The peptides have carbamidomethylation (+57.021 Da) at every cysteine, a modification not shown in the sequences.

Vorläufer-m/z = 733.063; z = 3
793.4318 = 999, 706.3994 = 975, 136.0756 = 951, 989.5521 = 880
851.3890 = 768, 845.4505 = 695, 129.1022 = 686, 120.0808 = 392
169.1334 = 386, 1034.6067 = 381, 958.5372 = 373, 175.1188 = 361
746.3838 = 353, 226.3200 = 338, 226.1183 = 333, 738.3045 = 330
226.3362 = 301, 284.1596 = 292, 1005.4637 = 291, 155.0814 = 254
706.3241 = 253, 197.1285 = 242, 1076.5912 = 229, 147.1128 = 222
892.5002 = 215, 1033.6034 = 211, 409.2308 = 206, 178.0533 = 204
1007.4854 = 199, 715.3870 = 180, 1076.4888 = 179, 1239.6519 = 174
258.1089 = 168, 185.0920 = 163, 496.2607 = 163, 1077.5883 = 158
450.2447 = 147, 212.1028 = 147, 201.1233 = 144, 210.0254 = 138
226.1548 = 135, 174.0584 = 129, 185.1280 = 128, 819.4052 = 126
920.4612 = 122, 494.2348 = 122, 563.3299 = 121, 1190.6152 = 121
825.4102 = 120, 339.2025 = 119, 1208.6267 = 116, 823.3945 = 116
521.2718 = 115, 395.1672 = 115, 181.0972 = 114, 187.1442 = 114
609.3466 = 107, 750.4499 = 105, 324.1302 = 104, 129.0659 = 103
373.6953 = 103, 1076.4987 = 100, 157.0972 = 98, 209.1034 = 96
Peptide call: [Gln->pyro-Glu]-QPPKSPQVLYSPVSPLSPHR, probability 0.99
Chemical formula: C101H157N27O28
Explained intensity: 55%
Cleavages seen: 13 of 19
Observed mass: 2196.167 Da
Marked peaks:
175.12	y1 +R
409.23	y3 +PH
496.26	y4 +S
609.35	y5 +L
706.40	y6 +P
793.43	y7 +S
892.50	y8 +V
989.55	y9 +P
1076.59	y10 +S
1239.65	y11 +Y
521.27	b5
746.38	b7 +PQ
373.70	b7^2
845.45	b8 +V
958.54	b9 +L
1208.63	b11 +YS
1190.62	b11-H2O
181.10	a2
157.10	int. SP-CO
169.13	int. PV-CO
185.09	int. SP
197.13	int. PV
201.12	int. LS
226.12	int. PQ
226.15	int. PK
284.16	int. SPV
136.08	immonium Y
1077.59	y10 13C

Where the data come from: This one is from Rattus norvegicus. Experimental condition: strain: Brown Norway; material: visual cortex. Protease used: trypsin. MS instrument: Orbitrap Exploris 480.